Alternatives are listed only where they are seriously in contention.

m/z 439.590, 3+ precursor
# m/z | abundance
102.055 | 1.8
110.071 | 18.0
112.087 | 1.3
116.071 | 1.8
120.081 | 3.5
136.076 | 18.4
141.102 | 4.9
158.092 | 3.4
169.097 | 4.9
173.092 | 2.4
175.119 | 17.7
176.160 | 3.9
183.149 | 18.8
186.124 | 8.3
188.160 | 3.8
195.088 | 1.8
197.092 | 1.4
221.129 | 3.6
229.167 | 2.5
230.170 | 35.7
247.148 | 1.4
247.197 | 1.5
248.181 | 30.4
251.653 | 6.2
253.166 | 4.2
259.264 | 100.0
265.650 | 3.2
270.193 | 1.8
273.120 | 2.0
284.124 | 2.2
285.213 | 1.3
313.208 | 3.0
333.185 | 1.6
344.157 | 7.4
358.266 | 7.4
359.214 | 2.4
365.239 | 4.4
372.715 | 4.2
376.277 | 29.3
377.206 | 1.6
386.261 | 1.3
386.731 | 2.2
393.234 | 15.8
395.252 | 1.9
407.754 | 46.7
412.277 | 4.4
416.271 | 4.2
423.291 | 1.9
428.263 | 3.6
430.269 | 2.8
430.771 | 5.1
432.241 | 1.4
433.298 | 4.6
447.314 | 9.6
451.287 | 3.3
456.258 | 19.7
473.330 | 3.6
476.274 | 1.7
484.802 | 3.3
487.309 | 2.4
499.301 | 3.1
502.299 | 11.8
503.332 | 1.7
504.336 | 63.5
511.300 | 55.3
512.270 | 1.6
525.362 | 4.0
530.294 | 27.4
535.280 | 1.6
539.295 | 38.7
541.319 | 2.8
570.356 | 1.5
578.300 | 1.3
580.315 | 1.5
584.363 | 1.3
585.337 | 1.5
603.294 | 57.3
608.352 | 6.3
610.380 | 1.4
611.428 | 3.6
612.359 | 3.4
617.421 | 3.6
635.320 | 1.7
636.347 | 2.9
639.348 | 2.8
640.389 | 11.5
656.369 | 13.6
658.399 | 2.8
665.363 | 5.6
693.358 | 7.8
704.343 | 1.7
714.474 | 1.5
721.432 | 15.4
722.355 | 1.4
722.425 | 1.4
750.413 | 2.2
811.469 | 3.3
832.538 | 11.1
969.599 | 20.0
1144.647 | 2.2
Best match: LREGM[Oxidation]PIGAK[TMT6plex]
How sure: near certain
Alternative assignments: nothing close
Modified residues: oxidation on M5 and a TMT 6/10/11-plex tag on K10; Calculated mass: 1315.7485 Da; Explained intensity: 31%; Cleavages seen: 7 of 9; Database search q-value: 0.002; Source protein: Large ribosomal subunit protein uL5 (rplE, P12877); Position in protein: 79-88
Peak assignments:
- Imm-E, 102.055
- Imm-R-NH3, 112.087
- intact tag, 230.170
- b2-NH3+, 253.166
- b2+, 270.193
- y1-H2O+, 358.266
- y1+, 376.277
- a4+, 428.263
- y2+, 447.314
- b4+, 456.258
- y3-NH3+, 487.309
- y3+, 504.336
- b5-CH4SO+, 539.295
- b5+, 603.294
- y4+, 617.421
- b6-CH4SO+, 636.347
- y5+, 714.474

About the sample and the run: The sample originates from Bacillus subtilis PY79. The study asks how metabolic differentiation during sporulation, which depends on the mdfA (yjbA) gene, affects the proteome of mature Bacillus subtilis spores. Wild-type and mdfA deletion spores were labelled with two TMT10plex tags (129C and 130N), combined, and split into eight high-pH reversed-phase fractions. Conditions of this sample: strain: PY79; material: mature spores; extract: high pH reversed-phase peptide fraction; fraction: 3. The protein sample was treated with trypsin for digestion. The experiment used Orbitrap Fusion as its mass spectrometer.